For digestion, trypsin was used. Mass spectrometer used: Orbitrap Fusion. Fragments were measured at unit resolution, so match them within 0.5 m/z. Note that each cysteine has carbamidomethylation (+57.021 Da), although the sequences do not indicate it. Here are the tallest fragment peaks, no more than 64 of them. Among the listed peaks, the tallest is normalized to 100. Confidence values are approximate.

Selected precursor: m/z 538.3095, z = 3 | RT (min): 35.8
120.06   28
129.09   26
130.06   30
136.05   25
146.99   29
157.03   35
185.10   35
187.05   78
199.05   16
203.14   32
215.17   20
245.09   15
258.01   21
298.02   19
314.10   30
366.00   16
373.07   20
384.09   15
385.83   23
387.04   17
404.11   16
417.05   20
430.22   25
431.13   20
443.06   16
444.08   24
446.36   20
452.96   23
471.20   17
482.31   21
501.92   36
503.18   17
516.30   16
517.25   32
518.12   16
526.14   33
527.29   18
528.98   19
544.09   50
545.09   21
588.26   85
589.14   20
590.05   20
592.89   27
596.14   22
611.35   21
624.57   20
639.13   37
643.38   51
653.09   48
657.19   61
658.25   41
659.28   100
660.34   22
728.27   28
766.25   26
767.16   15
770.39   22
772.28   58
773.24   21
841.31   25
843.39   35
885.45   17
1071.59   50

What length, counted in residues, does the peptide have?
15 residues in total.

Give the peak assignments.
y_6 at 659.28, y_5 at 588.26, b_6 at 657.19, y_7 at 772.28, b_5 at 544.09, y_8 at 843.39, b_5-H2O at 526.14, y_4 at 517.25, y_1 at 146.99, b_8 at 841.31, b_7++ at 385.83, b_7 at 770.39, y_6 isotope at 660.34, y_7 isotope at 773.24, b_5 isotope at 545.09, y_2-H2O at 258.01, y_5 isotope at 589.14, y_3 at 404.11

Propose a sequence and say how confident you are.
  TEEALLIALAALQEK 99%

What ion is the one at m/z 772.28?
The peak at m/z 772.28 comes from y_7, that is, the last 7 residues (LAALQEK), charge 1+.

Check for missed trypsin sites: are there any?
No missed cleavages.